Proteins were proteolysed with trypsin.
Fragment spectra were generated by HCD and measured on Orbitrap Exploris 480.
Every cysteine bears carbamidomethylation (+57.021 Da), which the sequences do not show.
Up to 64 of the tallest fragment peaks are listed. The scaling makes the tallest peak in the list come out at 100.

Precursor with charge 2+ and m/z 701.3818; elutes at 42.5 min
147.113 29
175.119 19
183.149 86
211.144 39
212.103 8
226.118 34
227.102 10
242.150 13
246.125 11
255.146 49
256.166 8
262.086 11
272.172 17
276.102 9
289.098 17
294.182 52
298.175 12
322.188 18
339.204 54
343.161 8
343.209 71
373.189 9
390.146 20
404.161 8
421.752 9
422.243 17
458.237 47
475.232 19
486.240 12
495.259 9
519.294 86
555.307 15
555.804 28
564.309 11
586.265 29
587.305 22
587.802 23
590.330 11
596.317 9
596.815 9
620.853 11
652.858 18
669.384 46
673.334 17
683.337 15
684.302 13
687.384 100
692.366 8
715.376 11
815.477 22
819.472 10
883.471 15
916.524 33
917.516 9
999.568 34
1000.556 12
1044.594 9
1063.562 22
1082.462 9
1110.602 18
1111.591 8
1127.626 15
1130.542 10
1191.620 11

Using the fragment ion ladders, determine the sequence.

The neutral mass of the precursor (m/z 701.3818, 2+) is 1400.749 Da.

Take water plus a proton (19.018) as the start and read the y series from the C-terminus:
y1 147.113: +128.095 = K
y2 294.182: +147.069 = F
y3 422.243: +128.061 = Q
y4 519.294: +97.051 = P
y5 590.330: +71.036 = A
y6 687.384: +97.054 = P
y7 815.477: +128.093 = K
y8 916.524: +101.047 = T
y9 1063.562: +147.038 = M(+15.99)
y10 1191.620: +128.058 = Q
From the final y ion to the full peptide (MH+): 210.14 = a mass that would fit L/I + P

Starting from a proton (1.007), the b series reads from the N-terminus:
b2 211.144: +210.137 = a mass that would fit L/I + P
b3 339.204: +128.060 = Q
b4 486.240: +147.036 = M(+15.99)
b6 715.376: +229.136 = a mass that would fit K + T
b8 883.471: +168.095 = a mass that would fit A + P

That gives {210.137}QM[Oxidation]TKPAPQFK; these steps do not settle the rest.

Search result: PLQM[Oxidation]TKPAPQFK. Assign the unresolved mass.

- PL: calculated 210.137, observed 210.137
Total: 1400.749 Da calculated, 1400.749 Da from the precursor.

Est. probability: 99%
Peak assignments:
y1	147.113
y2	294.182
y3	422.243
y4	519.294
y5	590.330
y6	687.384
y7	815.477
y8	916.524
y9	1063.562
y10	1191.620
y10(2+)	596.317
y11(2+)	652.858
b2	211.144
b3	339.204
b4	486.240
b6	715.376
b8	883.471
y9-64	999.568
y10-64	1127.626
y10-18(2+)	587.305
y10-17(2+)	587.802
y11-64(2+)	620.853
b8-64	819.472
a2	183.149
p-64(2+)	669.384
int. PQ	226.118
int. LQ	242.150
int. QM[Oxidation]	276.102
int. PQF	373.189
y10(2+) isotope	596.815